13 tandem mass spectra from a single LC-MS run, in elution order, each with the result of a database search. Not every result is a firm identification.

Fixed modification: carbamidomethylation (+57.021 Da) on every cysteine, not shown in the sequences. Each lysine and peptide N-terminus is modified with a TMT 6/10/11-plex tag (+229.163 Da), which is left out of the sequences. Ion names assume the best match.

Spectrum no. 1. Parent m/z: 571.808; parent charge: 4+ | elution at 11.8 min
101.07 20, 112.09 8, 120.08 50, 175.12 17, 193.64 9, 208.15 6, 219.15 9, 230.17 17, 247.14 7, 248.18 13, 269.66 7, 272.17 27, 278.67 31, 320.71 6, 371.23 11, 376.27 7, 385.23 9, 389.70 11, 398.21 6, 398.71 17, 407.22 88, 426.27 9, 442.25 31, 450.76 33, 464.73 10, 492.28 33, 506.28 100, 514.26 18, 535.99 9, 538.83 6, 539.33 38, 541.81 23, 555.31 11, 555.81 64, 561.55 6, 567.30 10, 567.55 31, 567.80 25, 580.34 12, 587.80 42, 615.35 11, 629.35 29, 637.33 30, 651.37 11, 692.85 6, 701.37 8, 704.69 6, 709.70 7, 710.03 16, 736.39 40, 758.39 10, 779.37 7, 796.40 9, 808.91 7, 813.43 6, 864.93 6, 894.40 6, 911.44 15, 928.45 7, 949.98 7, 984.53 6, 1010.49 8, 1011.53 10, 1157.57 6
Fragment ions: Q immonium = 101.07, R-NH3 immonium = 112.09, F immonium = 120.08, y1 = 175.12, b1++ = 193.64, int(VF-CO) = 219.15, intact tag = 230.17, int(VF) = 247.14, y2 = 272.17, y4++ = 278.67, b6++ = 385.23, y6-H2O++ = 398.21, y6-NH3++ = 398.71, y6++ = 407.22, b2-NH3 = 426.27, b7++ = 442.25, y7++ = 464.73, b8++ = 506.28, y8++ = 514.26, b9++ = 555.81, p-H2O++++ = 567.30, p-NH3++++ = 567.55, p-NH3++++ isotope = 567.80, b4-NH3 = 580.34, y9++ = 587.80, b10++ = 629.35, y10++ = 637.33, b5-NH3 = 651.37, y11-NH3++ = 692.85, y11++ = 701.37, b12++ = 736.39, y12++ = 758.39, y6-NH3 = 796.40, y13++ = 808.91, y6 = 813.43, y7-NH3 = 911.44, y7 = 928.45, y17++ = 949.98, y8-NH3 = 1010.49, y9-NH3 = 1157.57
Ranked matches:
  RGPGATNQVFVDQEQRPR (prob. 99%)
PTMs: only the fixed ones; Intensity explained: 75%; Protein: ADAM like decysin 1 (ADAMDEC1, A0A8V0ZFU0)

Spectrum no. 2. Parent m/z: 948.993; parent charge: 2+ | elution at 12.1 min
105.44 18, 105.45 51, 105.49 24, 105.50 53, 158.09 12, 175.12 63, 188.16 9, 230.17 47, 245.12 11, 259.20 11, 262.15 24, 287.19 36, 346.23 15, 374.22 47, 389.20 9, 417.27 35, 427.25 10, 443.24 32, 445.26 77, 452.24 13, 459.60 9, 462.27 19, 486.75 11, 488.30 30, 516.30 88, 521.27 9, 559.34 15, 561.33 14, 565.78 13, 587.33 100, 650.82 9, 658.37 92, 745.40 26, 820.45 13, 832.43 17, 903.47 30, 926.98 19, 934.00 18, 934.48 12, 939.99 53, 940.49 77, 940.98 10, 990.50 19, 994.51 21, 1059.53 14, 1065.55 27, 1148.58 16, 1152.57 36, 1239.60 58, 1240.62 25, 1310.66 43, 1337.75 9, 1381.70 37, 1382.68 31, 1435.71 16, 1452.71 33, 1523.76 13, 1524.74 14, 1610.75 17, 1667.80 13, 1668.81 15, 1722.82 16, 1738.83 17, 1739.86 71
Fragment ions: y1-NH3 = 158.09, y1 = 175.12, intact tag = 230.17, y2-NH3 = 245.12, a1 = 259.20, y2 = 262.15, b1 = 287.19, a2 = 346.23, b2 = 374.22, a3 = 417.27, b3-H2O = 427.25, b3 = 445.26, y4 = 462.27, a4 = 488.30, b4 = 516.30, a5 = 559.34, y5 = 561.33, b5 = 587.33, b6 = 658.37, b7 = 745.40, y8 = 820.45, b8 = 832.43, b9 = 903.47, p-H2O++ = 939.99, p-H2O++ isotope = 940.49, b10 = 990.50, y10 = 994.51, b11-H2O = 1059.53, y11 = 1065.55, b12 = 1148.58, y12 = 1152.57, y13 = 1239.60, y14 = 1310.66, y15 = 1381.70, b15 = 1435.71, y16 = 1452.71, y17 = 1523.76
Ranked matches:
  GSAAAASSASSASTVTVSR (prob. 99%)
PTMs: only the fixed ones; Intensity explained: 70%; Protein: Lamin-A (LMNA, P13648)

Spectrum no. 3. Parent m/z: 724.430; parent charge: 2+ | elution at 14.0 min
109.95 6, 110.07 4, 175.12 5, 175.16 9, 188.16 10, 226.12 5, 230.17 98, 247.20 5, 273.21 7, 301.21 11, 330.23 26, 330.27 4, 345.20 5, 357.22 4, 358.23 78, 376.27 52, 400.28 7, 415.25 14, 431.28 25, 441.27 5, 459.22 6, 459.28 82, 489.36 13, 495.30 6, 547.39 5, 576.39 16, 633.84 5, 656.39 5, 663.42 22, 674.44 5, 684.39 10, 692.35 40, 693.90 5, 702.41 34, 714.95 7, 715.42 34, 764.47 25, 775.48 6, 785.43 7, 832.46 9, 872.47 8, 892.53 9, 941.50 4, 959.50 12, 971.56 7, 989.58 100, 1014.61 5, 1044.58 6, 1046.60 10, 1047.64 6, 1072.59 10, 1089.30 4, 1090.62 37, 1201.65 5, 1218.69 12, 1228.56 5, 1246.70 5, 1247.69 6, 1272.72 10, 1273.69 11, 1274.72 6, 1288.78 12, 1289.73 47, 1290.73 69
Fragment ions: int(PQ) = 226.12, intact tag = 230.17, a1 = 330.23, b1 = 358.23, y1 = 376.27, a2 = 431.28, b2-H2O = 441.27, b2 = 459.28, y2 = 489.36, y7++ = 495.30, y3 = 576.39, a4 = 656.39, y4 = 663.42, b4 = 684.39, p-H2O++ = 715.42, y5 = 764.47, b5 = 785.43, b6 = 872.47, y6 = 892.53, b7 = 959.50, y7-H2O = 971.56, y7 = 989.58, a8 = 1044.58, b8 = 1072.59, y8 = 1090.62
Ranked matches:
  QTPQTSSLK (prob. 99%)
PTMs: only the fixed ones; Intensity explained: 62%; Protein: Nuclear pore complex protein Nup214 (NUP214, A0A8V1AHN3)

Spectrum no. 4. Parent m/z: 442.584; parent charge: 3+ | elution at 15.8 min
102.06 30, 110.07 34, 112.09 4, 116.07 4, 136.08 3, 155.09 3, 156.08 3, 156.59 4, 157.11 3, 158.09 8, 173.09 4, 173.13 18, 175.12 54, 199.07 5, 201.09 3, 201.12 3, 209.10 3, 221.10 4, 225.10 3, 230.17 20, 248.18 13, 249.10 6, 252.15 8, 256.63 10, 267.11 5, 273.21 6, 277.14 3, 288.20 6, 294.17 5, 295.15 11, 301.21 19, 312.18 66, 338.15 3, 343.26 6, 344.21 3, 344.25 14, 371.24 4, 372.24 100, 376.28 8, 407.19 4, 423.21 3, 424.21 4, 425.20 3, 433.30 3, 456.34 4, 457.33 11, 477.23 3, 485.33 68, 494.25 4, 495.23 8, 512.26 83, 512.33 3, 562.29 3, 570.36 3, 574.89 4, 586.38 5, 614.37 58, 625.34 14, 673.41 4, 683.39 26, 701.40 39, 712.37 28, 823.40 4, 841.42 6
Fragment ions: E immonium = 102.06, H immonium = 110.07, R-NH3 immonium = 112.09, y2++ = 156.59, y1-H2O = 157.11, y1-NH3 = 158.09, int(AE-CO) = 173.09, int(SI-CO) = 173.13, y1 = 175.12, int(AE) = 201.09, int(SI) = 201.12, intact tag = 230.17, int(EH-H2O) = 249.10, y4++ = 256.63, int(EH) = 267.11, a1 = 273.21, y2-H2O = 294.17, y2-NH3 = 295.15, b1 = 301.21, y2 = 312.18, a2 = 344.25, b2 = 372.24, y3-H2O = 423.21, a3 = 457.33, b3 = 485.33, y4-H2O = 494.25, y4-NH3 = 495.23, y4 = 512.26, a4 = 586.38, b4 = 614.37, y5 = 625.34, a5 = 673.41, b5-H2O = 683.39, b5 = 701.40, y6 = 712.37, y7-H2O = 823.40, y7 = 841.42
Ranked matches:
  AAIESIAEHR (prob. 99%)
PTMs: only the fixed ones; Intensity explained: 87%; Protein: Trichohyalin-plectin-homology domain-containing protein (CCDC173L, A0A8V0ZXE7)

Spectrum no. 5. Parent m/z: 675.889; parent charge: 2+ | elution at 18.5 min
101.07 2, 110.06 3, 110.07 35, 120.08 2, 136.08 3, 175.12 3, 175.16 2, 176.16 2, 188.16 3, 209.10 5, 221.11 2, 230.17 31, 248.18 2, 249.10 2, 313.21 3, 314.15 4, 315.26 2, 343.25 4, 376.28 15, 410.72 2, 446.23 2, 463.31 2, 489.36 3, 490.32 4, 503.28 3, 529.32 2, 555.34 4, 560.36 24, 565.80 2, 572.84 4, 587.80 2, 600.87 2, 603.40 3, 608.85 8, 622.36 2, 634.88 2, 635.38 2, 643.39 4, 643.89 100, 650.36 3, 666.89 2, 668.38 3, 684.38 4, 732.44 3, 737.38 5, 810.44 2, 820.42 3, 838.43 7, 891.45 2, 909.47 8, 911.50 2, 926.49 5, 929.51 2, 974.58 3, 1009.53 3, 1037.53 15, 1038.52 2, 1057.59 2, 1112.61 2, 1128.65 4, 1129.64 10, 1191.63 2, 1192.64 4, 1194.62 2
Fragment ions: intact tag = 230.17, y1 = 376.28, y2 = 490.32, b3-CH4SO = 555.34, y3 = 603.40, p-CH4SO++ = 643.89, p-H2O++ = 666.89, b4-CH4SO = 684.38, y4 = 732.44, b6-CH4SO = 911.50, y6 = 974.58
Ranked matches:
  M[Oxidation]LEELNK (prob. 80%)
  M[Oxidation]IEELNK (prob. 10%)

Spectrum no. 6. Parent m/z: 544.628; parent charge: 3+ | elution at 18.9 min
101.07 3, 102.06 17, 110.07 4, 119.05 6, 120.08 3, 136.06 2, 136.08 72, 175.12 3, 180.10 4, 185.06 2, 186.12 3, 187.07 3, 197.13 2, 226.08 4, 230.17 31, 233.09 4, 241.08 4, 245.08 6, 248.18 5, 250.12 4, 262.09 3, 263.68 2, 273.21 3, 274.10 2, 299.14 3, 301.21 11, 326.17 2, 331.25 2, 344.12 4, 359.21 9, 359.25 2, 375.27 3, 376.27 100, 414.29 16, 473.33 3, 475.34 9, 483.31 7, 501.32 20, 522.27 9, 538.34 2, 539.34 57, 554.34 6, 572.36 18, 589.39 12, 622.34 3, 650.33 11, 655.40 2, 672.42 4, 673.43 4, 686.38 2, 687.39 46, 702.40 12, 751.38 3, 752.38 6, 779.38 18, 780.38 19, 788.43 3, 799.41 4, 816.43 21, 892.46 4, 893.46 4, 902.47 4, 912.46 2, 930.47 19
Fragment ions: E immonium = 102.06, Y immonium = 136.08, int(AD) = 187.07, intact tag = 230.17, int(DE) = 245.08, a1 = 273.21, int(SAD) = 274.10, b1 = 301.21, y1-NH3 = 359.25, y1 = 376.27, b2 = 414.29, a3 = 473.33, b3-H2O = 483.31, b3 = 501.32, y2 = 539.34, b4-H2O = 554.34, b4 = 572.36, b5 = 687.39, y3 = 702.40, a6 = 788.43, y4-NH3 = 799.41, b6 = 816.43, a7 = 902.47, b7-H2O = 912.46, b7 = 930.47
Ranked matches:
  ALSADENYYK (prob. 99%)
PTMs: only the fixed ones; Intensity explained: 72%; Protein: Tyrosine-protein kinase SYK (SYK, F1N9Y5)
Further peaks fit a co-eluting peptide: EYQELM[Oxidation]NVK [z=3] - y2 = 475.34, b2 = 522.27, y3 = 589.39, b3 = 650.33, b4 = 779.38, b5 = 892.46

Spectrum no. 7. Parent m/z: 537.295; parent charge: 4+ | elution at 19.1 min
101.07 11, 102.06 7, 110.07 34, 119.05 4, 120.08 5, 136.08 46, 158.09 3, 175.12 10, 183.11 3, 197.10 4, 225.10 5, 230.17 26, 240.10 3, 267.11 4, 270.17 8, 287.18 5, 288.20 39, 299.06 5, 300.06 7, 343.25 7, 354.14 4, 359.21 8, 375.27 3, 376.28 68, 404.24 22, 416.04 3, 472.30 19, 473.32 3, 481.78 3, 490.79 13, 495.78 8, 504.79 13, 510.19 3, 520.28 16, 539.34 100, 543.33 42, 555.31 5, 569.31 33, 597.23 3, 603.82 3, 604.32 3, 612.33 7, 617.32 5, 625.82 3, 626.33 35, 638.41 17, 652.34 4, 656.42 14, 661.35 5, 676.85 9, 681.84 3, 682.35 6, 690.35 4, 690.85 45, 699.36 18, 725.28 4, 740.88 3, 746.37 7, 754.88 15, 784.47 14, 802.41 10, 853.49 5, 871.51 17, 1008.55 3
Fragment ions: Q immonium = 101.07, E immonium = 102.06, H immonium = 110.07, Y immonium = 136.08, int(SH-CO) = 197.10, int(SH) = 225.10, intact tag = 230.17, int(HE) = 267.11, y2++ = 270.17, b1 = 343.25, int(SHE) = 354.14, y1 = 376.28, b2 = 472.30, b7-H2O++ = 495.78, b7++ = 504.79, int(HENE) = 510.19, y2 = 539.34, b3 = 543.33, b8++ = 569.31, b9-H2O++ = 617.32, b9++ = 626.33, y3 = 638.41, b4 = 656.42, y9++ = 681.84, y9++ isotope = 682.35, b10++ = 690.85, b11-NH3++ = 746.37, b11++ = 754.88, y11++ = 802.41, b6-H2O = 853.49, b6 = 871.51
Ranked matches:
  IEALQSHENEQVYK (prob. 99%)
PTMs: only the fixed ones; Intensity explained: 72%

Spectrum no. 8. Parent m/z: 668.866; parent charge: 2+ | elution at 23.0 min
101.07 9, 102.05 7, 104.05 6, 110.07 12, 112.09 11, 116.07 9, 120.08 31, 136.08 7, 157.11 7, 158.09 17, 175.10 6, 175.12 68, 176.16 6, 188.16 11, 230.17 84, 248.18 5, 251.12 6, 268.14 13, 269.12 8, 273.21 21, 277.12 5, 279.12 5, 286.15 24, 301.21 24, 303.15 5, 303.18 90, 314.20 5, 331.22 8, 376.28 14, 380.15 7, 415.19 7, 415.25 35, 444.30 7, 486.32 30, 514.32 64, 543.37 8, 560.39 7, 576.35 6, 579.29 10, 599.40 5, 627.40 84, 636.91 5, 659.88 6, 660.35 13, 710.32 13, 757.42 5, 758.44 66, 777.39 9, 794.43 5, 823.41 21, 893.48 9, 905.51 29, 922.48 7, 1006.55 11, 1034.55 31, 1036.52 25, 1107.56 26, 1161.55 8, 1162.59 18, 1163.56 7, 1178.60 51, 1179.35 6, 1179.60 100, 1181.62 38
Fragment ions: Q immonium = 101.07, E immonium = 102.05, M immonium = 104.05, R-NH3 immonium = 112.09, F immonium = 120.08, y1-H2O = 157.11, y1-NH3 = 158.09, y1 = 175.12, intact tag = 230.17, int(MF-CO) = 251.12, a1 = 273.21, int(FE) = 277.12, int(MF) = 279.12, y2-NH3 = 286.15, b1 = 301.21, y2 = 303.18, y3-NH3 = 415.19, b2 = 415.25, a3 = 486.32, b3 = 514.32, y4 = 579.29, b4 = 627.40, p-NH3++ = 660.35, y5 = 710.32, b5 = 758.44, y6 = 823.41, b6 = 905.51, y7 = 922.48, b7 = 1034.55, y8 = 1036.52
Ranked matches:
  ANVIMFEQR (prob. 99%)
PTMs: only the fixed ones; Intensity explained: 65%; Protein: UDP-N-acetylglucosamine pyrophosphorylase 1 like 1 (UAP1L1, A0A8V1AFW1)

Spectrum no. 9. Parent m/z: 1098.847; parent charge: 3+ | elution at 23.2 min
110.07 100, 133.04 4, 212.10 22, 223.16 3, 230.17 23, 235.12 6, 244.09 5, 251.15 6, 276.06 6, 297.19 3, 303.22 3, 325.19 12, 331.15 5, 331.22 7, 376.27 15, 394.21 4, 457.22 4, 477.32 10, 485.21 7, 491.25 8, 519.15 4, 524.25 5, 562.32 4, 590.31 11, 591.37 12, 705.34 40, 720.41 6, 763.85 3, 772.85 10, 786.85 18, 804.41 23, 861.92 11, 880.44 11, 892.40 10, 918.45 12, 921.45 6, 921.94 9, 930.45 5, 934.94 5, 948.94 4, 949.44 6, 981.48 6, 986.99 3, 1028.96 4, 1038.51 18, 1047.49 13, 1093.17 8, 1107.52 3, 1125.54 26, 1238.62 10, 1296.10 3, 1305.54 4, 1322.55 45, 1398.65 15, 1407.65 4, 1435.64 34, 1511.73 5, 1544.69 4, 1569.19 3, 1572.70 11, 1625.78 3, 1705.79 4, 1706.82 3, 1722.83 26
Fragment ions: H immonium = 110.07, C(cam) immonium = 133.04, int(PN) = 212.10, int(LH-CO) = 223.16, intact tag = 230.17, int(HP) = 235.12, int(NE) = 244.09, int(LH) = 251.15, int(CD) = 276.06, a1 = 303.22, int(PNI) = 325.19, b1 = 331.22, y1 = 376.27, y2 = 477.32, int(PNIC) = 485.21, b2 = 491.25, int(NECD) = 519.15, a3 = 562.32, b3 = 590.31, y3 = 591.37, b4 = 705.34, y4 = 720.41, b11++ = 786.85, b5 = 804.41, y13++ = 861.92, y5 = 880.44, b13++ = 892.40, b6 = 918.45, y14-H2O++ = 921.45, y14-NH3++ = 921.94, y14++ = 930.45, b14++ = 948.94, b14++ isotope = 949.44, y6 = 981.48, y15++ = 986.99, b15++ = 1028.96, y7 = 1038.51, b7 = 1047.49, p-NH3+++ = 1093.17, y8-H2O = 1107.52, y8 = 1125.54, y9 = 1238.62, b9 = 1322.55, y10 = 1398.65, a10 = 1407.65, b10 = 1435.64, y11 = 1511.73, a11 = 1544.69, b11 = 1572.70, y12 = 1625.78, y13 = 1722.83
Ranked matches:
  TCVDVNECDLHPNICLSGTCENTK (prob. 99%)
PTMs: only the fixed ones; Intensity explained: 92%; Protein: Fibrillin-1 (FBN1, A0A8V0ZDK1)

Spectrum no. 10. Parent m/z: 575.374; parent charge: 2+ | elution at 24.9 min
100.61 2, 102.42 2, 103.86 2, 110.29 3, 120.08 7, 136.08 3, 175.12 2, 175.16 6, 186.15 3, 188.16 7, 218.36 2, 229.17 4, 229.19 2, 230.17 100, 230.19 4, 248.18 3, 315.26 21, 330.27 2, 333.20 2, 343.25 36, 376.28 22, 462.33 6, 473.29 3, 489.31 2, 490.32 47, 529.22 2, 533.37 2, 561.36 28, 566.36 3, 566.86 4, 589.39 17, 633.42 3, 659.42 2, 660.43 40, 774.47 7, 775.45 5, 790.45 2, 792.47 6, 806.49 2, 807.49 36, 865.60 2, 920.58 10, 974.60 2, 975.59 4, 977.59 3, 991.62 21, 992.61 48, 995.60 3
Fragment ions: F immonium = 120.08, intact tag = 230.17, a1 = 315.26, b1 = 343.25, y1 = 376.28, a2 = 462.33, y3-NH3 = 473.29, b2 = 490.32, y4 = 561.36, p-H2O++ = 566.36, p-NH3++ = 566.86, b3 = 589.39, b4 = 660.43, b6 = 774.47, y6-NH3 = 790.45, y6 = 807.49
Ranked matches:
  IFVAGGK (prob. 90%)
PTMs: only the fixed ones; Intensity explained: 70%; Protein: TBC1 domain family member 31 (TBC1D31, A0A8V0Y6U0)

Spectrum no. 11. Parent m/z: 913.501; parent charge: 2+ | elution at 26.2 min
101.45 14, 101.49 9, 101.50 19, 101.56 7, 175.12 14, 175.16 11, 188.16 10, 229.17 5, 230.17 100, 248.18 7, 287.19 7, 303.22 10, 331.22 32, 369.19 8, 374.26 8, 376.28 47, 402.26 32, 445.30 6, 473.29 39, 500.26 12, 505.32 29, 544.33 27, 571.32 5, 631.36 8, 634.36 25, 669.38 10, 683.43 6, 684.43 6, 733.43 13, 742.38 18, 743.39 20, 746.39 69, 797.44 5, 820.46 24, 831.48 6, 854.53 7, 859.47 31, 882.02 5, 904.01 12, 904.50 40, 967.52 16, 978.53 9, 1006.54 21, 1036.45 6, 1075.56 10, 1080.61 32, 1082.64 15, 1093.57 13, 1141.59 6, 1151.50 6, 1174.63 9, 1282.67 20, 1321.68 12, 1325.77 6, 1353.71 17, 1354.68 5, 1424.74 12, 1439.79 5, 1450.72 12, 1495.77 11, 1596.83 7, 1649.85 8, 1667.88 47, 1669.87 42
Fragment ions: intact tag = 230.17, a1 = 303.22, b1 = 331.22, a2 = 374.26, y1 = 376.28, b2 = 402.26, a3 = 445.30, b3 = 473.29, y2 = 505.32, b4 = 544.33, b5 = 631.36, y3 = 634.36, y4 = 733.43, b6 = 746.39, y5 = 820.46, a7 = 831.48, b7 = 859.47, p-H2O++ = 904.50, y6 = 967.52, b8 = 1006.54, b9-H2O = 1075.56, y7 = 1080.61, b9 = 1093.57, b10-H2O = 1174.63, y9 = 1282.67, b11 = 1321.68, y10 = 1353.71, y11 = 1424.74, b12 = 1450.72, y12 = 1495.77
Ranked matches:
  TAAASDLFSVEEK (prob. 99%)
PTMs: only the fixed ones; Intensity explained: 66%; Protein: Serum response factor-binding protein 1 (SRFBP1, A0A8V0X7V0)

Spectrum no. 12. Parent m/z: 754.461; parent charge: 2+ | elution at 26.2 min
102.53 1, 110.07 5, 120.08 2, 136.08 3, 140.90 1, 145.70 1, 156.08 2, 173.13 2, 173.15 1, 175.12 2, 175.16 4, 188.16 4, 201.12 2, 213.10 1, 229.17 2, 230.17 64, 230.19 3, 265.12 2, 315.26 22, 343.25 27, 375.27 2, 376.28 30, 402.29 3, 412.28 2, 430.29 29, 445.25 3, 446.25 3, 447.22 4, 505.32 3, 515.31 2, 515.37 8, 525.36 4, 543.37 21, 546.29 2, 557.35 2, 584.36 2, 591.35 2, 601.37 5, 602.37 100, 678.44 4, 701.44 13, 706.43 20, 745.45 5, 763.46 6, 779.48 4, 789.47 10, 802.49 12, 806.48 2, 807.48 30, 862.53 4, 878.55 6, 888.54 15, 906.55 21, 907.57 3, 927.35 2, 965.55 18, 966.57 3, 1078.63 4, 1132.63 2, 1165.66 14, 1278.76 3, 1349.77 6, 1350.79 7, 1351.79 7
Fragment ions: Y immonium = 136.08, int(SI-CO) = 173.13, int(SI) = 201.12, intact tag = 230.17, int(YT) = 265.12, a1 = 315.26, b1 = 343.25, y1 = 376.28, a2 = 402.29, b2-H2O = 412.28, b2 = 430.29, y2 = 505.32, a3 = 515.37, b3-H2O = 525.36, b3 = 543.37, y3-H2O = 584.36, y3 = 602.37, a4 = 678.44, y4 = 701.44, b4 = 706.43, p-H2O++ = 745.45, a5 = 779.48, b5-H2O = 789.47, y5 = 802.49, b5 = 807.48, a6 = 878.55, b6-H2O = 888.54, b6 = 906.55, y6 = 965.55, y7 = 1078.63, y8 = 1165.66
Ranked matches:
  ISIYTVPEK (prob. 99%)
PTMs: only the fixed ones; Intensity explained: 84%

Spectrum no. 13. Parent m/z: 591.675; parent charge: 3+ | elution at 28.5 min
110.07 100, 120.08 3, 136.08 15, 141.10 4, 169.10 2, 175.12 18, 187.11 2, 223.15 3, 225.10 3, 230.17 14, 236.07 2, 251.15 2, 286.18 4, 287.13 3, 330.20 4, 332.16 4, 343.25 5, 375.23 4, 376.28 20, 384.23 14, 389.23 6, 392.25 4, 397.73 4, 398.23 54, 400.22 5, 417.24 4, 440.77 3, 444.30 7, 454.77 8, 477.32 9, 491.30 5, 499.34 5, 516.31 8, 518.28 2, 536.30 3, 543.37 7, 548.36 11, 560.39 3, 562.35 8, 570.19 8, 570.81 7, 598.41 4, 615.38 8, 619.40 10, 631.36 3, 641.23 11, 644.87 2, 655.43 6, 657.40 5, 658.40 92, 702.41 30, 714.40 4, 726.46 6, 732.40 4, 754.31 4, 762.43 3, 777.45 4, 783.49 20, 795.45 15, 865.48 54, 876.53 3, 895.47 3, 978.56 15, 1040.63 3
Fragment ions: H immonium = 110.07, Y immonium = 136.08, int(SV-H2O) = 169.10, y1 = 175.12, int(SV) = 187.11, int(HL-CO) = 223.15, intact tag = 230.17, int(HL) = 251.15, int(SVV) = 286.18, y2-NH3 = 287.13, b1 = 343.25, b5-H2O++ = 389.23, b5++ = 398.23, y3-NH3 = 400.22, y3 = 417.24, b2 = 444.30, b6++ = 454.77, y4 = 516.31, b7++ = 536.30, b3 = 543.37, b8-H2O++ = 570.81, y5 = 615.38, b4 = 658.40, y6 = 702.41, b5-H2O = 777.45, b5 = 795.45, y7 = 865.48, y8 = 978.56
Ranked matches:
  LTVDHLYSVVLER (prob. 99%)
PTMs: only the fixed ones; Intensity explained: 70%

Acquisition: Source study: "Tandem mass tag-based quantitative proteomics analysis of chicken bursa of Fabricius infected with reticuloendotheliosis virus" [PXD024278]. Source species: Gallus gallus. Recorded for this sample: strain: specific-pathogen-free chicken; material: bursa of Fabricius; fraction: 8. Digest: trypsin. Acquisition details: instrument Q Exactive Plus, fragmentation HCD.